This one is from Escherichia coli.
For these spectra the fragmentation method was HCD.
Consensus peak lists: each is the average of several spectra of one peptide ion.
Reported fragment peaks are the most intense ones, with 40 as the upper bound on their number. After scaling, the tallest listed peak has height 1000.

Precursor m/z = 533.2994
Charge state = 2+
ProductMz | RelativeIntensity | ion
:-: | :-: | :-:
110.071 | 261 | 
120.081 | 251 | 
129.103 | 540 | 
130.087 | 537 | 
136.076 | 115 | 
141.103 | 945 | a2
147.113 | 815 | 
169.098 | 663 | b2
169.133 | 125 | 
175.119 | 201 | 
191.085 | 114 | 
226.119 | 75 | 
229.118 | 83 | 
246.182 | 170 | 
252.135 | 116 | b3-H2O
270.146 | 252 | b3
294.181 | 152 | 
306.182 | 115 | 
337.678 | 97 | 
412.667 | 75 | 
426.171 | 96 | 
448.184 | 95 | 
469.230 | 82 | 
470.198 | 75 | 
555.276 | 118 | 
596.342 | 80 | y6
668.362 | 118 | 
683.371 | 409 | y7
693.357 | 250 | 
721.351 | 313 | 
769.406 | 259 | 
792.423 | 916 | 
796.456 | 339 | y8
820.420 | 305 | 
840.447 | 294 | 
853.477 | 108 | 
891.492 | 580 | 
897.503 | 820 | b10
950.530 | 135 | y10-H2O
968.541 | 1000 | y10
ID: PATLSTGAVVK with a sodium ion in place of a proton (+21.982 Da) (unlocalised) (firm)
From protein: Elongation factor P (efp, P0A6N4); Taxon: Escherichia coli